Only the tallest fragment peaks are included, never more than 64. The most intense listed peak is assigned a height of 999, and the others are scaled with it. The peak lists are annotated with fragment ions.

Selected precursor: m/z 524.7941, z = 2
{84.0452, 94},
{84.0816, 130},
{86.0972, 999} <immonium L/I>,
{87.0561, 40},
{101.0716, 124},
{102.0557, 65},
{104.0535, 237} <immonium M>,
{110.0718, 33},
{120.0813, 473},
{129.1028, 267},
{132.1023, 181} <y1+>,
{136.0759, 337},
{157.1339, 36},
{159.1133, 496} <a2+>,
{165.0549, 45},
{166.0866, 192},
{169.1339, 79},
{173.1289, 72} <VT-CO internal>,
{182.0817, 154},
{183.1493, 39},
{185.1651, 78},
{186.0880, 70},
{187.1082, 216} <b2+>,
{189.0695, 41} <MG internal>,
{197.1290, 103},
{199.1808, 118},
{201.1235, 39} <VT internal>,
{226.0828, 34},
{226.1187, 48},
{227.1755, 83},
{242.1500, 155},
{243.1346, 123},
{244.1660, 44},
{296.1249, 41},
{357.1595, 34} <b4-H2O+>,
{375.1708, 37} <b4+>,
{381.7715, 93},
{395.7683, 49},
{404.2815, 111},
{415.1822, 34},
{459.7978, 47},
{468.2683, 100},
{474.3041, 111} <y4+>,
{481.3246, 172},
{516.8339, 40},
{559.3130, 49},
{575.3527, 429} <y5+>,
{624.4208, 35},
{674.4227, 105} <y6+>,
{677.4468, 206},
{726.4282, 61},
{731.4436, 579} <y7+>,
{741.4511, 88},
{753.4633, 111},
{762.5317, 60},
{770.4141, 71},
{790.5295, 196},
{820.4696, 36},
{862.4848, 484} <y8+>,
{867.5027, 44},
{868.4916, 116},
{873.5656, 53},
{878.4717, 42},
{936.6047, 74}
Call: SVMGVTVSRL
Conf.: almost certain
Lower-ranked matches: -
Chemical formula: C44H81N13O14S
Calculated monoisotopic mass: 1047.5747 Da
Error: -1.0 ppm
Cleavages seen: 6 of 9
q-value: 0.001
Protein's organism: Homo sapiens
Residues whose order the peaks leave open: S1-V2, V7-R9

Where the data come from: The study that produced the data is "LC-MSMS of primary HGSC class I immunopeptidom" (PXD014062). The sample was taken from Homo sapiens. No protease step here; the peptides were measured undigested. Instrument used: Q Exactive HF.